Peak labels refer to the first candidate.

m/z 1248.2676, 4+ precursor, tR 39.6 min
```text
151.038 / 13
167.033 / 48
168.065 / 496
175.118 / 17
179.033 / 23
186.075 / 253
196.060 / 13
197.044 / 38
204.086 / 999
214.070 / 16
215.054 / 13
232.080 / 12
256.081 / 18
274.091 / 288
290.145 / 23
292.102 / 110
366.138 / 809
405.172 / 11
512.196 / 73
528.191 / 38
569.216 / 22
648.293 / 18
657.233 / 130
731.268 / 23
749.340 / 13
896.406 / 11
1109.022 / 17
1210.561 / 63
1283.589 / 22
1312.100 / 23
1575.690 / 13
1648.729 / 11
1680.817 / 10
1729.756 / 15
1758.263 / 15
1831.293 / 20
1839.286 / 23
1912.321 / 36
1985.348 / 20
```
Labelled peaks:
175.118	y1
290.145	y2
405.172	y3
648.293	y6
749.340	y7
896.406	y8
168.065	ox HexNAc-2H2O
186.075	ox HexNAc-H2O
204.086	ox HexNAc
274.091	ox NeuAc-H2O
292.102	ox NeuAc
366.138	ox HexHexNAc
528.191	ox Hex2HexNAc
657.233	ox HexHexNAcNeuAc
1109.022	Y0++
1210.561	Y1++
1312.100	Y2++
Call: SLGSGGSVSQLFSNFTGSVDDR plus an N-glycan near 2773 Da; its composition is open
Assignment confidence: fairly high
Measured neutral mass: 4989.041 Da

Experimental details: Digestion: trypsin. Fragmented using HCD.